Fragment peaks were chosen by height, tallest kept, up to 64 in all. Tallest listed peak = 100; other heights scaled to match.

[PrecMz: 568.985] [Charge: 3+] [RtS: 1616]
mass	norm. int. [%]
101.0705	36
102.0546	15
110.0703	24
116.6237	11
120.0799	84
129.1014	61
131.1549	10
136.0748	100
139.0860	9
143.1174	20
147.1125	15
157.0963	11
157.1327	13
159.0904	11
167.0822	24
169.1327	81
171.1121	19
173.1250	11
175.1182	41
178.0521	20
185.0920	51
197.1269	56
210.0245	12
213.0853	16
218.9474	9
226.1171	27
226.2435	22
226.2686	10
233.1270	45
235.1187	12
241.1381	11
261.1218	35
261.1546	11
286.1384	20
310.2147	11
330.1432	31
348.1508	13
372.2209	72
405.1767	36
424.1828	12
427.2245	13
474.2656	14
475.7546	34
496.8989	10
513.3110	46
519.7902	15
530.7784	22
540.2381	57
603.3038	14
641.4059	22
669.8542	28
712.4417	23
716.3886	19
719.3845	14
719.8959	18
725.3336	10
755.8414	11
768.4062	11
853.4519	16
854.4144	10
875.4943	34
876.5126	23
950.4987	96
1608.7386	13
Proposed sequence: VAPVLFQPHLEALDR (very high)
PTMs: none; Formula: C79H125N21O21; Share of listed intensity explained: 30%; Observed mass: 1703.933 Da
Annotated peaks: 950.4987 [y_8] | 120.0799 [imm. F] | 175.1182 [y_1] | 101.0705 [imm. Q] | 475.7546 [y_8^2+] | 669.8542 [y_11^2+] | 110.0703 [imm. H] | 530.7784 [y_9-H2O^2+] | 143.1174 [a_2] | 716.3886 [y_6] | 171.1121 [b_2] | 853.4519 [y_7] | 102.0546 [imm. E] | 603.3038 [y_5] | 719.3845 [y_12^2+] | 474.2656 [y_4] | 427.2245 [y_7^2+]

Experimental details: Proteins were cut into peptides with trypsin. The instrument used was Orbitrap Exploris 480.